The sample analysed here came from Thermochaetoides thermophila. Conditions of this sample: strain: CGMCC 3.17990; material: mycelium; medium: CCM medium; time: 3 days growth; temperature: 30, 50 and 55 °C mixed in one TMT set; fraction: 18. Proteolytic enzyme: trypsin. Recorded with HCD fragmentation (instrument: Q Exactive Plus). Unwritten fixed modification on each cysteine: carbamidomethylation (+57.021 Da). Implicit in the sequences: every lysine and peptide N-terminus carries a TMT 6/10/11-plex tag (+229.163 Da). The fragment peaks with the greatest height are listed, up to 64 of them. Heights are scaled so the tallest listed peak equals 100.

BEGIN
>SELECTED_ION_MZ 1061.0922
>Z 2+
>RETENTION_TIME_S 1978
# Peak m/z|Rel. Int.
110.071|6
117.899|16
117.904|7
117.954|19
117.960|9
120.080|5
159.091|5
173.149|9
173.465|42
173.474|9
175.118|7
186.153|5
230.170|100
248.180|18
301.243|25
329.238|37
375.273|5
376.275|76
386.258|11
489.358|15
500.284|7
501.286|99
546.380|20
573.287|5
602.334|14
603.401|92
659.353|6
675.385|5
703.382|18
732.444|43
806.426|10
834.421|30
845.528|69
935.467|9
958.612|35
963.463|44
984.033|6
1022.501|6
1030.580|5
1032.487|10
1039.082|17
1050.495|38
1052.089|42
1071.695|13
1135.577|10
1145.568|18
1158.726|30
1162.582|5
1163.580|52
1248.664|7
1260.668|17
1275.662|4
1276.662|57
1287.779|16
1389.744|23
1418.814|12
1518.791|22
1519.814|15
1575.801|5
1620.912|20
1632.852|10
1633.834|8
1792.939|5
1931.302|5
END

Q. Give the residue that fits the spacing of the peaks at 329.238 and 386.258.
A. Observed 57.020, residue mass 57.021, matched to glycine (G).

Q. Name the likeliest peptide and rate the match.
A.
* VGDTTMESLILEGGIK, probability 99%

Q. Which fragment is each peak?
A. 230.170: intact tag, 301.243: a1, 329.238: b1, 376.275: y1, 386.258: b2, 489.358: y2, 501.286: b3, 546.380: y3, 602.334: b4, 603.401: y4, 675.385: a5, 703.382: b5, 732.444: y5, 806.426: a6, 834.421: b6, 845.528: y6, 935.467: a7, 958.612: y7, 963.463: b7, 1022.501: a8, 1032.487: b8-18, 1050.495: b8, 1052.089: prec-18^2, 1071.695: y8, 1135.577: a9, 1145.568: b9-18, 1158.726: y9, 1163.580: b9, 1248.664: a10, 1276.662: b10, 1287.779: y10, 1389.744: b11, 1418.814: y11, 1518.791: b12, 1575.801: b13, 1620.912: y13, 1792.939: y15

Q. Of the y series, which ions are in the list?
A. y1, y2, y3, y4, y5, y6, y7, y8, y9, y10, y11, y13 and y15.